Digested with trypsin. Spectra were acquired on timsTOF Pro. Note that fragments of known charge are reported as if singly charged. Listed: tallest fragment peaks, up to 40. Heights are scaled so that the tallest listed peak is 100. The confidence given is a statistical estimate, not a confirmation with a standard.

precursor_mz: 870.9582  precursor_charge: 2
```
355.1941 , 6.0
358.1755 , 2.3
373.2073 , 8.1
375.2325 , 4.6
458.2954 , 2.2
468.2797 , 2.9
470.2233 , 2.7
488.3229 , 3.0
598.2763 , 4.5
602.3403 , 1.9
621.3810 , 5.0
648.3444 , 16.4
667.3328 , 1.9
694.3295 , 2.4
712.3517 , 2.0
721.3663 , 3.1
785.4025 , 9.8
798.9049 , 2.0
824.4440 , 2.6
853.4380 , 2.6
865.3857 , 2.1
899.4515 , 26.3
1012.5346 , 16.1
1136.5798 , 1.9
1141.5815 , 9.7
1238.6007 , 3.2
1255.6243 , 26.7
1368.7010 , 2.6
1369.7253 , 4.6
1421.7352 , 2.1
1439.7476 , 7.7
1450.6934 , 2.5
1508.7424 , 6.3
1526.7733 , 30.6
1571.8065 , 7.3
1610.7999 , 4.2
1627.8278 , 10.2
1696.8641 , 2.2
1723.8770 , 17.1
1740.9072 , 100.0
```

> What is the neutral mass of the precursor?
With 1.00728 as the proton mass, (m/z − 1.00728) × 2 = 1739.902 Da.

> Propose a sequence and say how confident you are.
LTSAINELNHC[Carbamidomethyl]LSLR
How sure: high, 99%

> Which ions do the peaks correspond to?
y3: 375.2325
y4: 488.3229
y5: 648.3444
y6: 785.4025
y7: 899.4515
y8: 1012.5346
y9: 1141.5815
y10: 1255.6243
y11: 1368.7010
y12: 1439.7476
y13: 1526.7733
y14: 1627.8278
b4: 373.2073
y10-NH3: 1238.6007
y12-H2O: 1421.7352
y13-H2O: 1508.7424
y14-NH3: 1610.7999
b4-H2O: 355.1941
b5-H2O: 468.2797
b7-NH3: 712.3517
b8-H2O: 824.4440
precursor: 1740.9072

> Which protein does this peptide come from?
Bifunctional glutamate/proline--tRNA ligase (Eprs1, Q8CGC7), residues 95 to 109.